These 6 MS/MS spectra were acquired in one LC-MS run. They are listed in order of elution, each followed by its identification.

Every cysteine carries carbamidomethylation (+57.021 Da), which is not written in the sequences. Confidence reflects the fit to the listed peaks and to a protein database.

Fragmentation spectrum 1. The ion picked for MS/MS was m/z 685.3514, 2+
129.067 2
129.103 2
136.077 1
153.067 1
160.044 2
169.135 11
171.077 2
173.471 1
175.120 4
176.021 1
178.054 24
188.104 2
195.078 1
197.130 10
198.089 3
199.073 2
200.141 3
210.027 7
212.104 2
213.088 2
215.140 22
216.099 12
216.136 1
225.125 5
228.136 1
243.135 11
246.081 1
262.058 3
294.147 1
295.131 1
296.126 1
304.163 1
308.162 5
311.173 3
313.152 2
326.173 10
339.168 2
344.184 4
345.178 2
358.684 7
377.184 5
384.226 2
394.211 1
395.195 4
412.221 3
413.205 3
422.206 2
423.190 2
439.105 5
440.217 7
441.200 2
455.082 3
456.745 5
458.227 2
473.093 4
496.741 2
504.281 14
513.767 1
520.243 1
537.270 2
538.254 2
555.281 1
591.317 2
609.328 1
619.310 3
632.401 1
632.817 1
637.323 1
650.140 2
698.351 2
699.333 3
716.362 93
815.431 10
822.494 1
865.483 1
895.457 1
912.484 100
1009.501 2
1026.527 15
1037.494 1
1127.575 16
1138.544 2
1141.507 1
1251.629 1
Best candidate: EITNPVPDTVER
Certainty: 0.99
Elemental formula: C58H96N16O22 | Monoisotopic mass: 1368.6885 Da | Precursor error: -0.2 ppm | Share of listed intensity explained: 78% | Bonds covered: 9 of 11 | Measured neutral mass: 1368.688 Da | Order not fixed by the main ion series: E1-I2, T9-V10
Peak labels:
y1: 175.120
y2: 304.163
y4: 504.281
y5: 619.310
y6: 716.362
y6 2+: 358.684
y7: 815.431
y8: 912.484
y8 2+: 456.745
y9: 1026.527
y9 2+: 513.767
y10: 1127.575
b2: 243.135
b3: 344.184
b4: 458.227
b5: 555.281
y6-H2O: 698.351
y6-NH3: 699.333
y8-NH3: 895.457
y9-NH3: 1009.501
b2-H2O: 225.125
b3-H2O: 326.173
b4-H2O: 440.217
b4-NH3: 441.200
b5-H2O: 537.270
b5-NH3: 538.254
b6-NH3: 637.323
a2: 215.140
internal-PV-CO: 169.135
internal-TN-CO: 188.104
internal-PV: 197.130
internal-TN-H2O: 198.089
internal-NP: 212.104
internal-PD: 213.088
internal-TN: 216.099
internal-NPV: 311.173
internal-TNP: 313.152
internal-TNPV: 412.221
internal-VPDT: 413.205
internal-PVPDTV: 609.328

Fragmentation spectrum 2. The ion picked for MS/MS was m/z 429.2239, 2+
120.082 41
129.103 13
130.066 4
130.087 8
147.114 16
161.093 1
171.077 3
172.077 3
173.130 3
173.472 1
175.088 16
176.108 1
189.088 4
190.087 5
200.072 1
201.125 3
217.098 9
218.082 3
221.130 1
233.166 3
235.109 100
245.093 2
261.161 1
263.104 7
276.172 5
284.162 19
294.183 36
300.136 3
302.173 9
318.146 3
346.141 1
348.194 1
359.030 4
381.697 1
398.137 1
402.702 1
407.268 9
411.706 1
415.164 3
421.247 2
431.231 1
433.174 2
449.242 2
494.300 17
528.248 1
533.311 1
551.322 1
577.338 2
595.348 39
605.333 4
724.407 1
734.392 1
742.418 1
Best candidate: DFTSLFK
Certainty: 0.99
Elemental formula: C41H60N8O12 | Monoisotopic mass: 856.4331 Da | Precursor error: +0.2 ppm | Share of listed intensity explained: 82% | Bonds covered: 6 of 6 | Protein: histidine kinase (KsCSTR_14580, Q1Q1C9) | Measured neutral mass: 856.433 Da | Order not fixed by the main ion series: none
Peak labels:
y1: 147.114
y2: 294.183
y3: 407.268
y4: 494.300
y5: 595.348
y6: 742.418
b2: 263.104
y1-H2O: 129.103
y1-NH3: 130.087
y2-H2O: 276.172
y5-H2O: 577.338
y6-H2O: 724.407
b2-H2O: 245.093
b3-H2O: 346.141
b4-H2O: 433.174
a2: 235.109
internal-TS-CO: 161.093
internal-TS-H2O: 171.077
internal-SL-CO: 173.130
internal-TS: 189.088
internal-SL: 201.125
internal-LF-CO: 233.166
internal-LF: 261.161
internal-TSL-H2O: 284.162
internal-TSL: 302.173
internal-SLF: 348.194
internal-FTSL: 449.242
imm F: 120.082

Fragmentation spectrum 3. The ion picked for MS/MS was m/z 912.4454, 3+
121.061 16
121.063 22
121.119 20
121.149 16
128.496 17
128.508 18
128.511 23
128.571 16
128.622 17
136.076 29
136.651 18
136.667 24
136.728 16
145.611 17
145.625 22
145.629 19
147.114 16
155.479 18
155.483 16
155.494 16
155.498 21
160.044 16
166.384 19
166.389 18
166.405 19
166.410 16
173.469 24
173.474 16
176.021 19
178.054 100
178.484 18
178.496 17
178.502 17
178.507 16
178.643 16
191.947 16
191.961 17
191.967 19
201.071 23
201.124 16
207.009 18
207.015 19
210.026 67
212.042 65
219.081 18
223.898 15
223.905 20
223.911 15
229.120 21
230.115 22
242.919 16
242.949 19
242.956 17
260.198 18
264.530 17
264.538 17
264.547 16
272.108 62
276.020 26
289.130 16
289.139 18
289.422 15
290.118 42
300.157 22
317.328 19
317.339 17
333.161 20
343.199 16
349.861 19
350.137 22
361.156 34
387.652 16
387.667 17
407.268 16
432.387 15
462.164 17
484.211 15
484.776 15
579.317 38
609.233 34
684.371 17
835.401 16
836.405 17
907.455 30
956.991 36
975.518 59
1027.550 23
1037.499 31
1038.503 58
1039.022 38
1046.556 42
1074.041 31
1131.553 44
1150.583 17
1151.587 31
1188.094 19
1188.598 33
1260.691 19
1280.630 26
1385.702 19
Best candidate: MSAALDAYVTNNVDDKTLENYFIK
Certainty: 0.99
Elemental formula: C121H187N29O41S | Monoisotopic mass: 2734.3160 Da | Precursor error: -0.6 ppm | Share of listed intensity explained: 26% | Bonds covered: 13 of 23 | Measured neutral mass: 2734.314 Da | Order not fixed by the main ion series: M1-S2, A7-Y8, T10-V13, D14-K16, T17-E19, N20-Y21
Peak labels:
y1: 147.114
y2: 260.198
y3: 407.268
y5: 684.371
y8: 1027.550
y11: 1385.702
y15 2+: 907.455
y16 2+: 956.991
y18 2+: 1074.041
y19 2+: 1131.553
y20 2+: 1188.094
b2: 219.081
b3: 290.118
b4: 361.156
b2-H2O: 201.071
b3-H2O: 272.108
a4: 333.161
internal-SAA: 230.115
internal-ALD: 300.157
internal-SAAL: 343.199
internal-DAY: 350.137
imm Y: 136.076
y20 2+ isotope: 1188.598

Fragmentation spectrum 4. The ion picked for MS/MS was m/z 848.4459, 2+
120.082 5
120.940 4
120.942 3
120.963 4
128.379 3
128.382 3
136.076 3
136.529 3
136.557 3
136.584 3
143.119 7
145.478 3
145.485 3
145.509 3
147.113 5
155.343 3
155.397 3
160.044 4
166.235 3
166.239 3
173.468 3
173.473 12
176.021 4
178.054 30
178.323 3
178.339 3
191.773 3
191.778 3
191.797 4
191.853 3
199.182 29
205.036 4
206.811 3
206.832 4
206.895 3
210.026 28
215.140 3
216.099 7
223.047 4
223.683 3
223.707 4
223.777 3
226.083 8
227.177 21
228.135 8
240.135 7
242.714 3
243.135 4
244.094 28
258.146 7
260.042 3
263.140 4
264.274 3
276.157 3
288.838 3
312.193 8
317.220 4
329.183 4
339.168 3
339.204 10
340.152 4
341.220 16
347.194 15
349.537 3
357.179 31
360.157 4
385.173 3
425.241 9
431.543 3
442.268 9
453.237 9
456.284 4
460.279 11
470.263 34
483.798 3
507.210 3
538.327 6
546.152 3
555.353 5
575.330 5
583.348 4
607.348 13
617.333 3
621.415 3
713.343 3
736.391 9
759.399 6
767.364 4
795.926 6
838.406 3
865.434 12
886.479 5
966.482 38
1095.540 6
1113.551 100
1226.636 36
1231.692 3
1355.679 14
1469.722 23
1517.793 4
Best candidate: ILNEIFTEEFLAEK
Certainty: 0.99
Elemental formula: C79H122N16O25 | Monoisotopic mass: 1694.8767 Da | Precursor error: +0.3 ppm | Share of listed intensity explained: 62% | Bonds covered: 12 of 13 | Protein: Type I phosphodiesterase / nucleotide pyrophosphatase (KsCSTR_38870, Q1PUQ8) | Measured neutral mass: 1694.877 Da | Order not fixed by the main ion series: none
Peak labels:
y1: 147.113
y2: 276.157
y3: 347.194
y4: 460.279
y5: 607.348
y6: 736.391
y7: 865.434
y8: 966.482
y9: 1113.551
y10: 1226.636
y11: 1355.679
y12: 1469.722
b2: 227.177
b3: 341.220
b4: 470.263
b5: 583.348
y2-H2O: 258.146
y3-H2O: 329.183
y4-H2O: 442.268
y9-H2O: 1095.540
b4-NH3: 453.237
a2: 199.182
a5: 555.353
internal-EI-CO: 215.140
internal-NE-CO: 216.099
internal-NE-H2O: 226.083
internal-LN: 228.135
internal-EI: 243.135
internal-NE: 244.094
internal-LNE-H2O: 339.168
internal-LNE: 357.179
internal-FTEE: 507.210
imm F: 120.082

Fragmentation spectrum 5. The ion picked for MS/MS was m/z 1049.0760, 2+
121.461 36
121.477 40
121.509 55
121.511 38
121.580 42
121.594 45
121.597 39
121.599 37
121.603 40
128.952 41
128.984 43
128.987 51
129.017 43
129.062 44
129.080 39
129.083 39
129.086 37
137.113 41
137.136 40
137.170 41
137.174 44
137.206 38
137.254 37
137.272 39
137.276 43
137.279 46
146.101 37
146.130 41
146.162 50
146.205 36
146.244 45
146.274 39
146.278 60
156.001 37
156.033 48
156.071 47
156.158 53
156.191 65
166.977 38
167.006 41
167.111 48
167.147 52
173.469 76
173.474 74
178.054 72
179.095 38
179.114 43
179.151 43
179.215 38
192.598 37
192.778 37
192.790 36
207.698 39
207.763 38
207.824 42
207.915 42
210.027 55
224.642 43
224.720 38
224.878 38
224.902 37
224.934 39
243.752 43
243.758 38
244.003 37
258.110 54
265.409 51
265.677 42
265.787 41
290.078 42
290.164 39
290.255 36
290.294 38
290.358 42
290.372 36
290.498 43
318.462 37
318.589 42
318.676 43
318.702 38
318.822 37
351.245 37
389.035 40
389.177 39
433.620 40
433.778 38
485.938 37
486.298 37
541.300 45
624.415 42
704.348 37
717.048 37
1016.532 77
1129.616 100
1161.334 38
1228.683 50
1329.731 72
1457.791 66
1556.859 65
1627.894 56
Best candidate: EGAVLAVQTVIAQIEEGEIK
Certainty: 0.90
Elemental formula: C92H157N23O32 | Monoisotopic mass: 2096.1365 Da | Precursor error: +0.5 ppm | Share of listed intensity explained: 14% | Bonds covered: 9 of 19 | Protein: Dihydrolipoamide acetyltransferase component of pyruvate dehydrogenase complex (sucB, Q1Q664) | Measured neutral mass: 2096.137 Da | Order not fixed by the main ion series: E1-A3, V4-L5, A12-I14, E15-K20
Peak labels:
y6: 704.348
y9: 1016.532
y10: 1129.616
y11: 1228.683
y12: 1329.731
y13: 1457.791
y14: 1556.859
y15: 1627.894
b3: 258.110
b6: 541.300

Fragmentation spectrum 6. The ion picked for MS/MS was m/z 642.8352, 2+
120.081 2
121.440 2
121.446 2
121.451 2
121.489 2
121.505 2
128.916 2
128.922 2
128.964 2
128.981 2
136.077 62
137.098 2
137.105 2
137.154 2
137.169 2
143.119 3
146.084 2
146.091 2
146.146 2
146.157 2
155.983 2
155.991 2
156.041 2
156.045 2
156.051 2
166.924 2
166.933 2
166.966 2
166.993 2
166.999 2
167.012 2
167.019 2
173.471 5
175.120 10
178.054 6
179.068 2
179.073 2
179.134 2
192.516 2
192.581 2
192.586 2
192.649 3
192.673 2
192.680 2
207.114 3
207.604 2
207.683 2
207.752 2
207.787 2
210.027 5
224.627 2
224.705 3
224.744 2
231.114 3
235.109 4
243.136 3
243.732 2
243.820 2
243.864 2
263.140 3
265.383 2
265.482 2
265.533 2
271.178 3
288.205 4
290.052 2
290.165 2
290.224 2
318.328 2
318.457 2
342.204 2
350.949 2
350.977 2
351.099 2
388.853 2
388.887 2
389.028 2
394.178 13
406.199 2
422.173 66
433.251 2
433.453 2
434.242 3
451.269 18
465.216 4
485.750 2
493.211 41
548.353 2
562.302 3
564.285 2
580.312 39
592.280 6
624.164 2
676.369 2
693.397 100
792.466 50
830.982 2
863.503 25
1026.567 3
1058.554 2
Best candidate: [Gln->pyro-Glu]-QFYAVIEYLR
Certainty: 0.99
Elemental formula: C63H89N13O16 | Monoisotopic mass: 1283.6550 Da | Precursor error: +0.6 ppm | Share of listed intensity explained: 76% | Bonds covered: 8 of 9 | Protein: Hypothetical (Diheme) protein (KsCSTR_07890, Q1PZE6) | Measured neutral mass: 1283.656 Da | Order not fixed by the main ion series: Q1-F2
Peak labels:
y1: 175.120
y2: 288.205
y3: 451.269
y4: 580.312
y5: 693.397
y6: 792.466
y7: 863.503
y8: 1026.567
b3: 422.173
b4: 493.211
b5: 592.280
y2-NH3: 271.178
y3-NH3: 434.242
y4-H2O: 562.302
y5-NH3: 676.369
a2: 231.114
a3: 394.178
a4: 465.216
a5: 564.285
internal-YA-CO: 207.114
internal-YA: 235.109
internal-IE: 243.136
internal-VIE: 342.204
internal-IEY: 406.199
imm F: 120.081
imm Y: 136.077

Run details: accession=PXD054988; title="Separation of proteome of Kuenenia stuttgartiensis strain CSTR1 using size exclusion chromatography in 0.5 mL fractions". Sample species: Candidatus Kuenenia stuttgartensis. Sample details: run type: fraction series; strain: CSTR1; material: cell extract; extract: size exclusion fraction F3 (0.5 mL); fraction: F3. Protein digestion was performed with trypsin. Peptides were fragmented with HCD and the spectra were recorded on Orbitrap Fusion.